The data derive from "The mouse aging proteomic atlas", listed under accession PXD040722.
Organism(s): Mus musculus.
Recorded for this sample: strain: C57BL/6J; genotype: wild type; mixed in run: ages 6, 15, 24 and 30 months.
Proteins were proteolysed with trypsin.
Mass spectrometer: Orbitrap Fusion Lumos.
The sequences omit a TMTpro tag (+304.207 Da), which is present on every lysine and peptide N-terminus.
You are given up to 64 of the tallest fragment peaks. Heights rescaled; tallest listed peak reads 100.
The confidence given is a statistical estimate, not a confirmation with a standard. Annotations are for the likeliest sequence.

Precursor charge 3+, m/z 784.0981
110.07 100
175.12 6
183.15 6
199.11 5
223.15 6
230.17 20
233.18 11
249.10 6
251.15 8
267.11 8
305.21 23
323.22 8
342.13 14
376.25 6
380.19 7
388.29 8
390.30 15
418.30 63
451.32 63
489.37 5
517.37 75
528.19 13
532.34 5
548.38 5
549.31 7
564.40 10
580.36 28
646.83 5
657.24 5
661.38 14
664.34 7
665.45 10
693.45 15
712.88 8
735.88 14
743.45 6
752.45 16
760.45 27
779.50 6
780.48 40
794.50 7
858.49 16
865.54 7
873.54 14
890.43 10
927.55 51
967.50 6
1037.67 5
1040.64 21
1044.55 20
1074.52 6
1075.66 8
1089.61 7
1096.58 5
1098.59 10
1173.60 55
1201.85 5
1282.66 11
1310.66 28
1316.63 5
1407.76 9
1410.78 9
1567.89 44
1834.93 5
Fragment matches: y1 +K at 451.32, y2 +E at 580.36, y3 +L at 693.45, y4 +S at 780.48, y5 +F at 927.55, y6 +L at 1040.64, b1 +L at 418.30, b2 +V at 517.37, b5 +PED at 858.49, b7 +AD at 1044.55, b8 +E at 1173.60, b9 +H at 1310.66, b9-H2O^2+ at 646.83, a1 at 390.30, a2 at 489.37, a9 at 1282.66, internal HL-CO at 223.15, internal EH-H2O at 249.10, internal HL at 251.15, internal EH at 267.11, internal PED at 342.13, internal EHL at 380.19, internal PEDAD at 528.19, internal PEDADE at 657.24, imm H at 110.07, tag ion at 305.21
ID: LVPEDADEHLFSLEK (prob. 0.99)
Modifications: only the fixed ones | Elemental formula: C94[13C]14H170N20[15N]4O33 | Calculated mass: 2349.2713 Da | Error: +0.5 ppm | Matched intensity: 66% | Cleavages seen: 11 of 14 | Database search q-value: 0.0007 | Protein: Putative glutathione-specific gamma-glutamylcyclotransferase 2 (Chac2, Q9CQG1) | Protein positions: 155-169 | Residues the ladder does not order: P3-D5, A6-D7